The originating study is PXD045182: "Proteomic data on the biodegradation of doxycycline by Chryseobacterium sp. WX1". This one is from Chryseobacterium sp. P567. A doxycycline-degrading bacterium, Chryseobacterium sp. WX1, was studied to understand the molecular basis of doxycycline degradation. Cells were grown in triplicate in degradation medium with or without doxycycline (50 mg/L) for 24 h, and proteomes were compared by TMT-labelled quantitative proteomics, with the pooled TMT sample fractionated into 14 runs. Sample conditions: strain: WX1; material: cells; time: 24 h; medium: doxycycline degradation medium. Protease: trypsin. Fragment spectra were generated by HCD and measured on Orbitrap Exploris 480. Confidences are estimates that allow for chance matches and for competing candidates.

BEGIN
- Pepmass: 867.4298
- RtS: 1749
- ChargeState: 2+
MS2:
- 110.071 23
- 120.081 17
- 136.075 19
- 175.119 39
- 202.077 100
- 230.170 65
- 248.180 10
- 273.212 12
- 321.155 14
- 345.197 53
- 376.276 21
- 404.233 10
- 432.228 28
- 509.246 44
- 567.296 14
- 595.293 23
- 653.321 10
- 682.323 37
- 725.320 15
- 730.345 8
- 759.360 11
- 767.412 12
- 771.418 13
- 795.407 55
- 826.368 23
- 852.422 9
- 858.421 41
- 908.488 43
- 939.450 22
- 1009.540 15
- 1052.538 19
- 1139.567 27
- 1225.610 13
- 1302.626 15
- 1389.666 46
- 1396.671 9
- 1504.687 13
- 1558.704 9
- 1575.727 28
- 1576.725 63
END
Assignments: 230.170 -> intact tag, 795.407 -> b5, 345.197 -> b1, 1389.666 -> y12, 509.246 -> y4, 908.488 -> b6, 858.421 -> precursor-H2O++, 175.119 -> y1, 682.323 -> b4, 432.228 -> b2, 1139.567 -> y10, 595.293 -> b3, 826.368 -> y7, 939.450 -> y8, 136.075 -> imm. Y, 1052.538 -> y9, 1302.626 -> y11, 1009.540 -> b7, 725.320 -> y6, 321.155 -> y2-NH3, 567.296 -> a3, 1225.610 -> b9, 767.412 -> a5, 404.233 -> a2, 1396.671 -> b11
Putative peptide: (tmt)-DSYSLLTSEGNYR
Match confidence: near certain
Other candidates: none in contention
Modifications: a TMT 6/10/11-plex tag on the N-terminus
Bond coverage: 10 of 12
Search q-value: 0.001
Source protein: FtsQ-type POTRA domain-containing protein (EU348_19560, A0A411DSE9)
Position in protein: 179-191
Measured neutral mass: 1732.845 Da
Residues whose order the peaks leave open: S8-E9, G10-N11